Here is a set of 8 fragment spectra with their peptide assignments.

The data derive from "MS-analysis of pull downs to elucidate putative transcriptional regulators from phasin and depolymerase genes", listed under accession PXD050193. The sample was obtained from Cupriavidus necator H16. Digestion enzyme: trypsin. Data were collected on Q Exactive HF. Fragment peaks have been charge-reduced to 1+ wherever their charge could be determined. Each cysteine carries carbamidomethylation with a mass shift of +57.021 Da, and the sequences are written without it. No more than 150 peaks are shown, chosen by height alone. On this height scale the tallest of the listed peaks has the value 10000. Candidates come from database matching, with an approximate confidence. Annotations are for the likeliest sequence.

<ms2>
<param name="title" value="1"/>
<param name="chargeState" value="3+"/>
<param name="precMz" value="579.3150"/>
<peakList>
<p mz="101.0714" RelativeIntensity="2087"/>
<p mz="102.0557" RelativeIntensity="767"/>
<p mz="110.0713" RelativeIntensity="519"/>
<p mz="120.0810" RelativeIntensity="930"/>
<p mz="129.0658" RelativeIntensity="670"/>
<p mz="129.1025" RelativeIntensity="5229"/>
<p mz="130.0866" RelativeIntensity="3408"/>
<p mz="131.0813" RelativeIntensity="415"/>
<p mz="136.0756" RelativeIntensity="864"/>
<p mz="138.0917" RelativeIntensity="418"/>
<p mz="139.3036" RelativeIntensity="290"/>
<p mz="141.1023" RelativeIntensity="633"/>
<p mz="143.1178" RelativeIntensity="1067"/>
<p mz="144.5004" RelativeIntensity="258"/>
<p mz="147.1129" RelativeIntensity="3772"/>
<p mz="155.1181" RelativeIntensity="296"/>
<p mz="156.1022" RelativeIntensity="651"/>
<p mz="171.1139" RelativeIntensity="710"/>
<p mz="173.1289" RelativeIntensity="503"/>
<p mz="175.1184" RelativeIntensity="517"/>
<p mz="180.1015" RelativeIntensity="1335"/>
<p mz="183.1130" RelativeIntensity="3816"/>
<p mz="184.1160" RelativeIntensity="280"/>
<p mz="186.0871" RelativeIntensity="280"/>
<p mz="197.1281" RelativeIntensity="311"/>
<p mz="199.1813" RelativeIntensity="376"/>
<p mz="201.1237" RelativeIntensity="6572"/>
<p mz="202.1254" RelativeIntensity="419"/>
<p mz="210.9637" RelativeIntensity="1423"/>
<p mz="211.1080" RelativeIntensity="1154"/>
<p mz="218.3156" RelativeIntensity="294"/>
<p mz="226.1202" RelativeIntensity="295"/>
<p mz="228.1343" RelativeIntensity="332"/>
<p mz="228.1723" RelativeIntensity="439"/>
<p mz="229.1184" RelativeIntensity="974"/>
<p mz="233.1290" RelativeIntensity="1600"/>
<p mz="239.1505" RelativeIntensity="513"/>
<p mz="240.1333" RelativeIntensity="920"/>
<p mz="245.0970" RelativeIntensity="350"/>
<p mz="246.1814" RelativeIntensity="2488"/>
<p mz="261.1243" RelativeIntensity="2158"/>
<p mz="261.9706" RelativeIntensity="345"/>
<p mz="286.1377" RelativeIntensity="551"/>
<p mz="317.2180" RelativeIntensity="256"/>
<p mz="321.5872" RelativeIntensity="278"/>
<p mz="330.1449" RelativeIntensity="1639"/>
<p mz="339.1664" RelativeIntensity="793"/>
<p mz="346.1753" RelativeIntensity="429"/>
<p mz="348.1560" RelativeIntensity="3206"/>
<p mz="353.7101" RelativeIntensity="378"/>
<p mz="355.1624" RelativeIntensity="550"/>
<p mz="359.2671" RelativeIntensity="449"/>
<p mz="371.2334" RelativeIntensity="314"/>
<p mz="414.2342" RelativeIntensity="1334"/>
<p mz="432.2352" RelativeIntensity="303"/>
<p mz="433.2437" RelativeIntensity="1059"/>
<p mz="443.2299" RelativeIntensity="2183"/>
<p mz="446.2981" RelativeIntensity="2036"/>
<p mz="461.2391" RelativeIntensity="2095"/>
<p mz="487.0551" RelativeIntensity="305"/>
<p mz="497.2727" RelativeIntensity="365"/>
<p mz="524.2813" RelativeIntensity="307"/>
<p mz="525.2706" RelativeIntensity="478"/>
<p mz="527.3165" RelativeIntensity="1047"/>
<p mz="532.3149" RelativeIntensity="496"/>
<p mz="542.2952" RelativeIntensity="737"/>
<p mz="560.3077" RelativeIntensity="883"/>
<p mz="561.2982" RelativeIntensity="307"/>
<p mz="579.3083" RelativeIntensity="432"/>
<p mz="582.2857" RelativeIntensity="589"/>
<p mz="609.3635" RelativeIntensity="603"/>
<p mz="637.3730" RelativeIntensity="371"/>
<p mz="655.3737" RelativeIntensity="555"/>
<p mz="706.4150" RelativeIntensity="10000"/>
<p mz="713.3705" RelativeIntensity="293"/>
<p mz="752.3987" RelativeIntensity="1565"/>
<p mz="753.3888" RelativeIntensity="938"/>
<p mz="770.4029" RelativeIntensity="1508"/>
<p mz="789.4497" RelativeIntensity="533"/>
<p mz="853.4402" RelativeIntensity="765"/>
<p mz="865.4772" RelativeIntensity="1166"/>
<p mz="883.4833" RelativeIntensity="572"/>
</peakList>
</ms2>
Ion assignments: [(147.1129, "y1"), (246.1814, "y2"), (359.2671, "y3"), (446.2981, "y4"), (609.3635, "y5"), (706.4150, "y6"), (353.7101, "y6++"), (853.4402, "y7"), (229.1184, "b2"), (770.4029, "b7"), (883.4833, "b8"), (129.1025, "y1-H2O"), (130.0866, "y1-NH3"), (228.1723, "y2-H2O"), (789.4497, "y7-CH4SO"), (560.3077, "y10-NH3++"), (211.1080, "b2-H2O"), (339.1664, "b3-H2O"), (582.2857, "b5-H2O"), (752.3987, "b7-H2O"), (753.3888, "b7-NH3"), (865.4772, "b8-H2O"), (433.2437, "b8-H2O++"), (102.0557, "a1"), (201.1237, "a2"), (143.1178, "internal IG-CO"), (171.1139, "internal IG"), (228.1343, "internal VQ"), (233.1290, "internal PY-CO"), (245.0970, "internal M(+15.99)P"), (261.1243, "internal PY"), (286.1377, "internal DIG"), (330.1449, "internal PYS-H2O"), (348.1560, "internal PYS"), (414.2342, "internal KDIG"), (461.2391, "internal PYSI"), (101.0714, "imm(Q)"), (136.0756, "imm(Y)"), (202.1254, "a2 isotope")]
Putative peptide: EVQKDIGLM(+15.99)PYSIVK (99%)
Chemical formula: C78H130N18O24S | Cleavages seen: 9 of 14 | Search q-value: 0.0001 | Stretches of unproven order: E1-V2, Q3-G7

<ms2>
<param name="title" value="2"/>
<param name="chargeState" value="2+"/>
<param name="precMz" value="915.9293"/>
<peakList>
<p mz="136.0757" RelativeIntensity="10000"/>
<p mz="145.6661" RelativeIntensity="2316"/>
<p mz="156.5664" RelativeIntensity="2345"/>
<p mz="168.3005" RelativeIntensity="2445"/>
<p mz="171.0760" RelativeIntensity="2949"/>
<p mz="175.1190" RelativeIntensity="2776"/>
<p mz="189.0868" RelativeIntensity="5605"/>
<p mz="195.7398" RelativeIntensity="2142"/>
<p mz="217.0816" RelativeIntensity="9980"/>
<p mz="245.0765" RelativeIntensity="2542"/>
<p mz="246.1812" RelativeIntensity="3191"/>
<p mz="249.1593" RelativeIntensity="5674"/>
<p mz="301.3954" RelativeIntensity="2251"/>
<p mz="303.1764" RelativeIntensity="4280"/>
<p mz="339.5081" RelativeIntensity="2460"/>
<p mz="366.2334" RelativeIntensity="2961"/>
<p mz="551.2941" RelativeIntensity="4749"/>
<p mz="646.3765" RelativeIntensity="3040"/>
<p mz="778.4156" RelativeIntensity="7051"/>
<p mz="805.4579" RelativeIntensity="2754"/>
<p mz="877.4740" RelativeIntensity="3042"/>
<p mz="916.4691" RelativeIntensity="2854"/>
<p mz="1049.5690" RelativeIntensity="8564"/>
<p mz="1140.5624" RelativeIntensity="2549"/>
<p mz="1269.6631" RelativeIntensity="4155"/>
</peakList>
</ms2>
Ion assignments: [(175.1190, "y1"), (303.1764, "y3"), (551.2941, "y5"), (778.4156, "y7"), (877.4740, "y8"), (1049.5690, "y10"), (1269.6631, "y12"), (217.0816, "b2"), (189.0868, "a2"), (245.0765, "internal DE"), (136.0757, "imm(Y)")]
Putative peptide: TDETDGYTAVQVTFGAR (99%)
Chemical formula: C78H119N21O30 | Cleavages seen: 8 of 16 | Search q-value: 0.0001 | Stretches of unproven order: T1-D2, E3-D5, G6-Y7, T8-A9, Q11-V12, T13-F14, G15-A16

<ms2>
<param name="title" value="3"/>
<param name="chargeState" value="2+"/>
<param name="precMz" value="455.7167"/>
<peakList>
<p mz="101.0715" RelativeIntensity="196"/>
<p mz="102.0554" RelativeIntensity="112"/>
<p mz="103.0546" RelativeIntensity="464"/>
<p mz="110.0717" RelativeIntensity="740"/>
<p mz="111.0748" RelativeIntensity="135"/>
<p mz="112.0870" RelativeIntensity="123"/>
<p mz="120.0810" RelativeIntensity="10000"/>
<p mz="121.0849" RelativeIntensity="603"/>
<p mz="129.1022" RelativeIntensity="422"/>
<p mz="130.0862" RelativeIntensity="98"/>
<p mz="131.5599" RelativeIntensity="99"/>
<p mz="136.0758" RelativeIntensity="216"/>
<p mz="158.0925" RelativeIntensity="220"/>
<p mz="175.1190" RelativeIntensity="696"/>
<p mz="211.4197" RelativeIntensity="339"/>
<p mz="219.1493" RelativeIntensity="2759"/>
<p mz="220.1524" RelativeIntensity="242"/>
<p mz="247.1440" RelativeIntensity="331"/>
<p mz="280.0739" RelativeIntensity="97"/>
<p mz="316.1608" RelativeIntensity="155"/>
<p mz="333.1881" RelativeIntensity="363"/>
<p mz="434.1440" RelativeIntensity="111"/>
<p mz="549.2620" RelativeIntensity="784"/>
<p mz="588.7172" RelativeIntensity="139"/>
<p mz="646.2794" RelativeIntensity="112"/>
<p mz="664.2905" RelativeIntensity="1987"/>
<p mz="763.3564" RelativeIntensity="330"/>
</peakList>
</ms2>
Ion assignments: [(175.1190, "y1"), (333.1881, "y3"), (549.2620, "y5"), (664.2905, "y6"), (763.3564, "y7"), (247.1440, "b2"), (158.0925, "y1-NH3"), (316.1608, "y3-NH3"), (646.2794, "y6-H2O"), (219.1493, "a2"), (102.0554, "imm(E)"), (112.0870, "imm(R-NH3)"), (120.0810, "imm(F)"), (121.0849, "imm(F) isotope"), (220.1524, "a2 isotope")]
Putative peptide: FVDSESAR (99%)
Chemical formula: C38H59N11O15 | Cleavages seen: 5 of 7 | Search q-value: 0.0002 | Stretches of unproven order: S4-E5, S6-A7

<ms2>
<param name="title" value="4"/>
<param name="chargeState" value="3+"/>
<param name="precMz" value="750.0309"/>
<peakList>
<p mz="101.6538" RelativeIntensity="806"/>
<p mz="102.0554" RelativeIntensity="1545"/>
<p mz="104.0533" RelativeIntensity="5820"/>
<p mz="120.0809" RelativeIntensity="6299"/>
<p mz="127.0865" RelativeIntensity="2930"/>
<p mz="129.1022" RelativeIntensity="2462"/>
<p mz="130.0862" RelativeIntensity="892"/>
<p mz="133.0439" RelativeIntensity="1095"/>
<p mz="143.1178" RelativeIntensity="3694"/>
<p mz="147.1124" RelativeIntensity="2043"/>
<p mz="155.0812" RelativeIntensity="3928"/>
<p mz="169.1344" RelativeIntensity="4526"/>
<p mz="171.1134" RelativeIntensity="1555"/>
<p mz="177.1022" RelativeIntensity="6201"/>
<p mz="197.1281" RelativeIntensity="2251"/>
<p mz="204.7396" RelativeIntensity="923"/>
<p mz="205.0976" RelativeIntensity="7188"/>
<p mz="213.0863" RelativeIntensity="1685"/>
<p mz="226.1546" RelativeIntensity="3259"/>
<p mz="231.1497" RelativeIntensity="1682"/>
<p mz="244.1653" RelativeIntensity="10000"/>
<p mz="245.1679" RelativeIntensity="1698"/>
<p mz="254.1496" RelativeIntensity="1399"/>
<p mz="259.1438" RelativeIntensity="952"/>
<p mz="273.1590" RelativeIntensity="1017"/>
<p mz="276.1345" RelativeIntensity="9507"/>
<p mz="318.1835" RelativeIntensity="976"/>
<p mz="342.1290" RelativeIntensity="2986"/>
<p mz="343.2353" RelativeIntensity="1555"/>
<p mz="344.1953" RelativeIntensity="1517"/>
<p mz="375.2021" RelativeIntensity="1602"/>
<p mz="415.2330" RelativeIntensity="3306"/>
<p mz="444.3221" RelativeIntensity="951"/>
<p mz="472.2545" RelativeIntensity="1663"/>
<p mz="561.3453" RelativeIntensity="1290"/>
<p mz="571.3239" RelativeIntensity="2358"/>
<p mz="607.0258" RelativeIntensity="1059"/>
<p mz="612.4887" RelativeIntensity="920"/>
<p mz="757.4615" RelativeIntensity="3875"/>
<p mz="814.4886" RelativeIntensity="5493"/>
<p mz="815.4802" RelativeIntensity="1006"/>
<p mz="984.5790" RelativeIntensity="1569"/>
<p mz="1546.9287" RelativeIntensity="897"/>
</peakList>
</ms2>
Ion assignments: [(147.1124, "y1"), (244.1653, "y2"), (343.2353, "y3"), (561.3453, "y5"), (757.4615, "y7"), (814.4886, "y8"), (984.5790, "y10"), (205.0976, "b2"), (276.1345, "b3"), (375.2021, "b4"), (129.1022, "y1-H2O"), (130.0862, "y1-NH3"), (226.1546, "y2-H2O"), (177.1022, "a2"), (127.0865, "internal GP-CO"), (143.1178, "internal AV-CO"), (155.0812, "internal GP"), (169.1344, "internal PV-CO"), (171.1134, "internal AV"), (197.1281, "internal PV"), (213.0863, "internal PD"), (254.1496, "internal GPV"), (318.1835, "internal FAV"), (342.1290, "internal EPD"), (344.1953, "internal PVF"), (415.2330, "internal PVFA"), (102.0554, "imm(E)"), (104.0533, "imm(M)"), (120.0809, "imm(F)"), (133.0439, "imm(C(cam))"), (245.1679, "y2 isotope")]
Putative peptide: GFAVAGCEPDEMGIGPVFAVPK (90%)
Chemical formula: C101H154N24O30S2 | Cleavages seen: 10 of 21 | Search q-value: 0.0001 | Stretches of unproven order: G1-F2, A5-M12, G13-I14, P16-V17, F18-A19

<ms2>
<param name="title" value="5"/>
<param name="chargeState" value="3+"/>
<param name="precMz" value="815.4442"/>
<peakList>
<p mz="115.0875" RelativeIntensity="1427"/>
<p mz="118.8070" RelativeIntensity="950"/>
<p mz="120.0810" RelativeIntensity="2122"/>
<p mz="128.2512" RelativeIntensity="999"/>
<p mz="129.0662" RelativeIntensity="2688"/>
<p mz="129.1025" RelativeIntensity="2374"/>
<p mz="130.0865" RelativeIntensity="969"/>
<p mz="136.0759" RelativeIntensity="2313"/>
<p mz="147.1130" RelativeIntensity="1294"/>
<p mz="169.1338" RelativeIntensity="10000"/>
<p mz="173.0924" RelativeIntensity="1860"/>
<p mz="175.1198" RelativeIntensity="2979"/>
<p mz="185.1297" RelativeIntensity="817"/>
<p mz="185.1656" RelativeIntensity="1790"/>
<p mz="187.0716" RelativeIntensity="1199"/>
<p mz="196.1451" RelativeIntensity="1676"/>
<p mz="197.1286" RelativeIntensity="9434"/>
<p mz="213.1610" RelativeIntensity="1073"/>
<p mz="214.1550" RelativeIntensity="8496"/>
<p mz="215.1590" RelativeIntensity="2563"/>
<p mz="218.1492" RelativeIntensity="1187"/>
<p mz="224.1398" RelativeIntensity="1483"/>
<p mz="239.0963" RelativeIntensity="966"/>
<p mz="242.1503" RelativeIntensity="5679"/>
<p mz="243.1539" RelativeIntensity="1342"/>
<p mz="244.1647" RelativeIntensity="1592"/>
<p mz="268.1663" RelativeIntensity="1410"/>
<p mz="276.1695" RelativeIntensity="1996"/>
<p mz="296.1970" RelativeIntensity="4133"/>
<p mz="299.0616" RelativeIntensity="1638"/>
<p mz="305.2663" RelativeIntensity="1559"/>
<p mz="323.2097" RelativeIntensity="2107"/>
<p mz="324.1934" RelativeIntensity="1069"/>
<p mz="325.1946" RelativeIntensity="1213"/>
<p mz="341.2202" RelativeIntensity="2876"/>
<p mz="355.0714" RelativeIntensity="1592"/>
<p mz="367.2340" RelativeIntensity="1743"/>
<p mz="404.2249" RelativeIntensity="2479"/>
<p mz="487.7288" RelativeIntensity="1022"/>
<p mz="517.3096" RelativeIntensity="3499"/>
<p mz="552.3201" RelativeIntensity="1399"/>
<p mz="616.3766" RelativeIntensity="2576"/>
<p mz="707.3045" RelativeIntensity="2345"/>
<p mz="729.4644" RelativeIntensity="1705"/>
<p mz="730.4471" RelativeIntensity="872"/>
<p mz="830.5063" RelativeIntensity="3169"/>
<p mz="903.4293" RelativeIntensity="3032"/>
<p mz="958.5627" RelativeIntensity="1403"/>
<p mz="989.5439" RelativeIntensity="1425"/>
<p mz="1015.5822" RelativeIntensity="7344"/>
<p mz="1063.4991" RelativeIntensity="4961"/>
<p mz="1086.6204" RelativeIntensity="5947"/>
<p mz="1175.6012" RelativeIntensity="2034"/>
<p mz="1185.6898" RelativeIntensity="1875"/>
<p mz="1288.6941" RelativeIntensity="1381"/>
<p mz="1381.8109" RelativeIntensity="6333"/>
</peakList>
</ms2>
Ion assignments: [(175.1198, "y1"), (276.1695, "y2"), (404.2249, "y3"), (517.3096, "y4"), (616.3766, "y5"), (729.4644, "y6"), (830.5063, "y7"), (958.5627, "y8"), (1015.5822, "y9"), (1086.6204, "y10"), (1185.6898, "y11"), (1381.8109, "y13"), (707.3045, "b7"), (1063.4991, "b11"), (903.4293, "b9-H2O"), (487.7288, "b10-H2O++"), (268.1663, "internal APV"), (296.1970, "internal PVV"), (341.2202, "internal VIQ"), (367.2340, "internal APVV")]
Putative peptide: M(+15.99)KTDGSAITAAPVVAGQTLVIQTR (99%)
Chemical formula: C104H182N30O35S | Cleavages seen: 13 of 23 | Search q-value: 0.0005 | Stretches of unproven order: M1-A7, I8-A11, P12-V13

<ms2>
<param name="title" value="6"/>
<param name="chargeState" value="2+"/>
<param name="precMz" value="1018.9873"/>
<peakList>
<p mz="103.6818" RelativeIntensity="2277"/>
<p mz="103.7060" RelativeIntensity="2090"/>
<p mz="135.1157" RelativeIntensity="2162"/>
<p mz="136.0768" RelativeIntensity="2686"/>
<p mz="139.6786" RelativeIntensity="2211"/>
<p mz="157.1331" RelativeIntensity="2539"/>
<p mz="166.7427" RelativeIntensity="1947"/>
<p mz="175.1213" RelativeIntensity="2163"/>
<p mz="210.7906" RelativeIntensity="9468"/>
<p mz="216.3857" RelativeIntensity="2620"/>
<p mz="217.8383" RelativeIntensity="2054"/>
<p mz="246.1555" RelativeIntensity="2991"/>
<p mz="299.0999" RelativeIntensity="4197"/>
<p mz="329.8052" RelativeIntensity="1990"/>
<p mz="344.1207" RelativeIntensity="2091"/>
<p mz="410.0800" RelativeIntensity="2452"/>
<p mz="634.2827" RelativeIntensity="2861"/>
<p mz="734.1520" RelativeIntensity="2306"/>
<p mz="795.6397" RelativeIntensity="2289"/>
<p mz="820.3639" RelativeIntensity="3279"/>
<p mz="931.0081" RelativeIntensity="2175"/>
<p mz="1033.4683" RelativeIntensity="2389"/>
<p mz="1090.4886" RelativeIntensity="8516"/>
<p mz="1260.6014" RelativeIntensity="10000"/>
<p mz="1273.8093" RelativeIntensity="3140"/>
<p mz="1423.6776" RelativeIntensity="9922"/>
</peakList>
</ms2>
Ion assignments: [(175.1213, "y1"), (246.1555, "y2"), (634.2827, "y6"), (820.3639, "y7"), (1033.4683, "y10"), (1090.4886, "y11"), (1260.6014, "y13"), (1423.6776, "y14"), (157.1331, "a2"), (136.0768, "imm(Y)")]
Putative peptide: IANDSIYGLGGGVWSGDEAR (90%)
Chemical formula: C88H133N25O31 | Cleavages seen: 8 of 19 | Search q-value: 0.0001 | Stretches of unproven order: I1-I6, G8-L9, G11-V13, S15-E18

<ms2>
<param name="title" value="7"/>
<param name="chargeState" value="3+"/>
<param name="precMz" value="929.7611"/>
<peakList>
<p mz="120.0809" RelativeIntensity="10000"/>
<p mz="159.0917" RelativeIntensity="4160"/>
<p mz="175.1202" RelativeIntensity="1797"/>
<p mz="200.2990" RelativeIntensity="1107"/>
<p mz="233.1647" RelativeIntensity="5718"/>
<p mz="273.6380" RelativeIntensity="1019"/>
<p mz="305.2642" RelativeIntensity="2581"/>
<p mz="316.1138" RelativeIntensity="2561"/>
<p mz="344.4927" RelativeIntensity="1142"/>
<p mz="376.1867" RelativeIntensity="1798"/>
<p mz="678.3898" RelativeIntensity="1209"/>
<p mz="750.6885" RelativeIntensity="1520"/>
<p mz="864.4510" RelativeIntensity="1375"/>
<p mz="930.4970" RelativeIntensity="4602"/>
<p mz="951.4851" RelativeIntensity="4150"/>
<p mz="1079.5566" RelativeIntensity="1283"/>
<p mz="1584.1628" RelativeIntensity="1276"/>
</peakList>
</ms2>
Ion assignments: [(175.1202, "y1"), (678.3898, "y6"), (864.4510, "y8"), (951.4851, "y9"), (1079.5566, "y10"), (376.1867, "b3"), (233.1647, "a2"), (316.1138, "internal DEA"), (120.0809, "imm(F)"), (159.0917, "imm(W)")]
Putative peptide: LFDEAQAM(+15.99)EREDAWQSGEVGFLSR (90%)
Chemical formula: C120H179N33O42S | Cleavages seen: 6 of 23 | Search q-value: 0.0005 | Stretches of unproven order: L1-D3, E4-W14, G17-E18, V19-S23

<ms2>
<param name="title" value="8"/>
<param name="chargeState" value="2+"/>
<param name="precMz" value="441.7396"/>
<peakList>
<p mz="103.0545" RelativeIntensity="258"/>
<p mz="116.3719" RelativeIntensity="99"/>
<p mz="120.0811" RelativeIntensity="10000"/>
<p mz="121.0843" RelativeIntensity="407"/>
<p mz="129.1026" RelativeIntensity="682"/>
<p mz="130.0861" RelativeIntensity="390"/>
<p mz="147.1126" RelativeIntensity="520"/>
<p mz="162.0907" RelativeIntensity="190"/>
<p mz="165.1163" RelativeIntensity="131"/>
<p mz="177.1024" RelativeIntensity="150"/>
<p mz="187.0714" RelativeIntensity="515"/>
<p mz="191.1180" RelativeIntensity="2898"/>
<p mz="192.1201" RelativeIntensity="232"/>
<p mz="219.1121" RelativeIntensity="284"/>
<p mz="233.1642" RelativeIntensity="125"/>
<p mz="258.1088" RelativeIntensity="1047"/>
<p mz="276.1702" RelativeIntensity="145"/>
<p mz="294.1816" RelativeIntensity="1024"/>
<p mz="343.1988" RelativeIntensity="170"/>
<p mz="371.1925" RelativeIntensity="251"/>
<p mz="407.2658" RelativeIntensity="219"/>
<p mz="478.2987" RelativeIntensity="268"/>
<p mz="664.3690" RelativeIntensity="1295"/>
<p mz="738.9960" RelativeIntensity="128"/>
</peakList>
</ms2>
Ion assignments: [(147.1126, "y1"), (294.1816, "y2"), (407.2658, "y3"), (478.2987, "y4"), (664.3690, "y6"), (219.1121, "b2"), (129.1026, "y1-H2O"), (130.0861, "y1-NH3"), (276.1702, "y2-H2O"), (191.1180, "a2"), (187.0714, "internal GE"), (258.1088, "internal GEA"), (371.1925, "internal GEAL"), (120.0811, "imm(F)"), (121.0843, "imm(F) isotope"), (192.1201, "a2 isotope")]
Putative peptide: AFGEALFK (99%)
Chemical formula: C43H63N9O11 | Cleavages seen: 5 of 7 | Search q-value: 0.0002 | Stretches of unproven order: A1-F2, G3-E4